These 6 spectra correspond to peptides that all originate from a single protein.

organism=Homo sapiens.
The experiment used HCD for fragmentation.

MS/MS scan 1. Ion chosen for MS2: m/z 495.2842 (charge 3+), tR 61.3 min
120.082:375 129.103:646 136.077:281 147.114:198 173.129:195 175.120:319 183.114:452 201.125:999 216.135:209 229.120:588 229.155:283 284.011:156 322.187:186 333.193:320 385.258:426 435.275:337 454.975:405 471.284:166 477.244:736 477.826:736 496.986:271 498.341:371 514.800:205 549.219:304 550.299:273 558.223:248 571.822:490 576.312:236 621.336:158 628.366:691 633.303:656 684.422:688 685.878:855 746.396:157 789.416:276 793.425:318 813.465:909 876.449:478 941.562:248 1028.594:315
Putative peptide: LDLNSKEWIRPL (99%)
Fragment ions:
120.082 375 ?
129.103 646 ?
136.077 281 ?
147.114 198 ?
173.129 195 ?
175.120 319 ?
183.114 452 ?
201.125 999 a2
216.135 209 internal SK
229.120 588 b2
229.155 283 y2
284.011 156 ?
322.187 186 ?
333.193 320 ?
385.258 426 y3
435.275 337 ?
454.975 405 ?
471.284 166 y7 2+
477.244 736 ?
477.826 736 ?
496.986 271 ?
498.341 371 y4
514.800 205 y8 2+
549.219 304 ?
550.299 273 b9 2+
558.223 248 ?
571.822 490 y9 2+
576.312 236 ?
621.336 158 ?
628.366 691 y10 2+
633.303 656 ?
684.422 688 y5
685.878 855 y11 2+
746.396 157 ?
789.416 276 ?
793.425 318 ?
813.465 909 y6
876.449 478 ?
941.562 248 y7
1028.594 315 y8

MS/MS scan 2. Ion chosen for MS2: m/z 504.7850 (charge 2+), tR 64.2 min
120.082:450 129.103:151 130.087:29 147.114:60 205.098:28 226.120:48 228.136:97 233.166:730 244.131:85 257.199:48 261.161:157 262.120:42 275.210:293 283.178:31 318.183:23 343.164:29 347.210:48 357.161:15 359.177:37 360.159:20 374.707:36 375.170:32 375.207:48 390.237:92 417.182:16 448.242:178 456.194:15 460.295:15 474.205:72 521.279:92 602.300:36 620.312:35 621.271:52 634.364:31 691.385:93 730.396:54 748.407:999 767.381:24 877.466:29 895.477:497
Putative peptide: IFGGLMDKK (99%)
Fragment ions:
120.082 450 Imm-F
129.103 151 y1-H2O
130.087 29 y1-NH3
147.114 60 y1
205.098 28 internal FG
226.120 48 ?
228.136 97 internal GGL
233.166 730 a2
244.131 85 internal DK
257.199 48 y2-H2O
261.161 157 b2
262.120 42 internal FGG
275.210 293 y2
283.178 31 ?
318.183 23 b3
343.164 29 ?
347.210 48 a4
357.161 15 ?
359.177 37 internal GGLM
360.159 20 internal LMD
374.707 36 y7 2+
375.170 32 internal MDK
375.207 48 b4
390.237 92 y3
417.182 16 internal GLMD
448.242 178 y8 2+
456.194 15 ?
460.295 15 ?
474.205 72 ?
521.279 92 y4
602.300 36 ?
620.312 35 ?
621.271 52 ?
634.364 31 y5
691.385 93 y6
730.396 54 y7-H2O
748.407 999 y7
767.381 24 ?
877.466 29 y8-H2O
895.477 497 y8

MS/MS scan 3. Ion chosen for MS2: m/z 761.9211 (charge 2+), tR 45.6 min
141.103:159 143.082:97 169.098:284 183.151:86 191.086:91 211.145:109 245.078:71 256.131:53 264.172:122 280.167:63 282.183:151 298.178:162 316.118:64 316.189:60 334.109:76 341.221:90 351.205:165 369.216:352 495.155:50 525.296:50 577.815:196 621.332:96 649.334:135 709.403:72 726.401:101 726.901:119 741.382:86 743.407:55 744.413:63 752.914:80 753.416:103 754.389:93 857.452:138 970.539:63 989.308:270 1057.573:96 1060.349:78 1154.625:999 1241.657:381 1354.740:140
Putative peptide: APLSPSLNSRPSPIS (99%)
Fragment ions:
141.103 159 a2
143.082 97 ?
169.098 284 b2
183.151 86 internal PL-CO
191.086 91 ?
211.145 109 internal PL
245.078 71 ?
256.131 53 ?
264.172 122 b3-H2O
280.167 63 ?
282.183 151 b3
298.178 162 y3-H2O
316.118 64 ?
316.189 60 y3
334.109 76 ?
341.221 90 a4
351.205 165 b4-H2O
369.216 352 b4
495.155 50 ?
525.296 50 ?
577.815 196 y11 2+
621.332 96 y12 2+
649.334 135 ?
709.403 72 b14 2+
726.401 101 y14 2+
726.901 119 y14 2+ iso1
741.382 86 ?
743.407 55 y7
744.413 63 ?
752.914 80 prec-H2O 2+
753.416 103 prec-H2O 2+ iso1
754.389 93 ?
857.452 138 y8
970.539 63 y9
989.308 270 ?
1057.573 96 y10
1060.349 78 ?
1154.625 999 y11
1241.657 381 y12
1354.740 140 y13

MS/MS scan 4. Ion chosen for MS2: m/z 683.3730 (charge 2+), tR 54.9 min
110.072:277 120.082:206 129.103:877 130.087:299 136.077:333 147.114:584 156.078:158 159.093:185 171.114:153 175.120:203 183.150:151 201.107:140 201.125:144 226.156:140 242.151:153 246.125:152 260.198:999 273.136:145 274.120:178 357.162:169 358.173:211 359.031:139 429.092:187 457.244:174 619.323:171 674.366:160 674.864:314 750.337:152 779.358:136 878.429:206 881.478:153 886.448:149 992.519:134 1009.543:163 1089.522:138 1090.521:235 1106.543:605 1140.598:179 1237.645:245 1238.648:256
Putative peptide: KPMQMYVLDIK (99%)
Fragment ions:
110.072 277 ?
120.082 206 ?
129.103 877 y1-H2O
130.087 299 y1-NH3
136.077 333 Imm-Y
147.114 584 y1
156.078 158 ?
159.093 185 ?
171.114 153 ?
175.120 203 ?
183.150 151 ?
201.107 140 ?
201.125 144 ?
226.156 140 b2
242.151 153 ?
246.125 152 ?
260.198 999 y2
273.136 145 ?
274.120 178 ?
357.162 169 internal PMQ
358.173 211 ?
359.031 139 ?
429.092 187 ?
457.244 174 ?
619.323 171 y10 2+
674.366 160 prec-H2O 2+
674.864 314 prec-NH3 2+
750.337 152 internal PMQMYV
779.358 136 b6
878.429 206 b7
881.478 153 y7
886.448 149 ?
992.519 134 y8-NH3
1009.543 163 y8
1089.522 138 b9-NH3
1090.521 235 ?
1106.543 605 b9
1140.598 179 ?
1237.645 245 y10
1238.648 256 y10 iso1

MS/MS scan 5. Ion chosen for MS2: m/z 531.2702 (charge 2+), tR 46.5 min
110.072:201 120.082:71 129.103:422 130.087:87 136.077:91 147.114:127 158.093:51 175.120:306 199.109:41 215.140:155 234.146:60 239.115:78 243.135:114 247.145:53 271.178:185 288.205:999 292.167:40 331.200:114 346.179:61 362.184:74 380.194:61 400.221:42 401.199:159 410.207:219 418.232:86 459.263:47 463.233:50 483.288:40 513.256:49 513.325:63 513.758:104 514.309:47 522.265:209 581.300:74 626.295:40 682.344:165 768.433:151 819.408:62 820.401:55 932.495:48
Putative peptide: EIHTYSPSK (99%)
Fragment ions:
110.072 201 Imm-H
120.082 71 ?
129.103 422 y1-H2O
130.087 87 y1-NH3
136.077 91 Imm-Y
147.114 127 y1
158.093 51 ?
175.120 306 ?
199.109 41 ?
215.140 155 a2
234.146 60 y2
239.115 78 internal HT
243.135 114 b2
247.145 53 ?
271.178 185 ?
288.205 999 ?
292.167 40 ?
331.200 114 y3
346.179 61 ?
362.184 74 b3-H2O
380.194 61 b3
400.221 42 y4-H2O
401.199 159 ?
410.207 219 y7 2+
418.232 86 y4
459.263 47 ?
463.233 50 b4-H2O
483.288 40 ?
513.256 49 ?
513.325 63 ?
513.758 104 ?
514.309 47 ?
522.265 209 prec-H2O 2+
581.300 74 y5
626.295 40 b5-H2O
682.344 165 y6
768.433 151 ?
819.408 62 y7
820.401 55 ?
932.495 48 y8

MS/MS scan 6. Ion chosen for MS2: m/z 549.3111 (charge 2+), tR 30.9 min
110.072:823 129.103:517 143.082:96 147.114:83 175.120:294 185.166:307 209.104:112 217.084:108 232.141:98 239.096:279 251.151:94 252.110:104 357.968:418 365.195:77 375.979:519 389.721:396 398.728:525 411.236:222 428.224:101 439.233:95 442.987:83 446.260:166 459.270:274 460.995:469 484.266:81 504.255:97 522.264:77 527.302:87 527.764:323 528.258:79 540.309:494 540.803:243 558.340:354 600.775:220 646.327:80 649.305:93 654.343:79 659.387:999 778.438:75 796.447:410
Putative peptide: TSLHTVVQGR (99%)
Fragment ions:
110.072 823 Imm-H
129.103 517 ?
143.082 96 ?
147.114 83 ?
175.120 294 y1
185.166 307 ?
209.104 112 ?
217.084 108 ?
232.141 98 y2
239.096 279 ?
251.151 94 internal LH
252.110 104 ?
357.968 418 ?
365.195 77 ?
375.979 519 ?
389.721 396 y7-H2O 2+
398.728 525 y7 2+
411.236 222 a4
428.224 101 ?
439.233 95 b4
442.987 83 ?
446.260 166 y8-H2O 2+
459.270 274 y4
460.995 469 ?
484.266 81 ?
504.255 97 ?
522.264 77 ?
527.302 87 ?
527.764 323 ?
528.258 79 ?
540.309 494 prec-H2O 2+
540.803 243 ?
558.340 354 y5
600.775 220 ?
646.327 80 ?
649.305 93 ?
654.343 79 ?
659.387 999 y6
778.438 75 y7-H2O
796.447 410 y7

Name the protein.
F-box only protein 42 (FBXO42, Q6P3S6).

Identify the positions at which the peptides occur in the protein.
LDLNSKEWIRPL (154-165), EIHTYSPSK (209-217), APLSPSLNSRPSPIS (362-376), KPMQMYVLDIK (642-652), TSLHTVVQGR (676-685), IFGGLMDKK (690-698).

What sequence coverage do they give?
Residue count: 66 covered of 717 total (9%).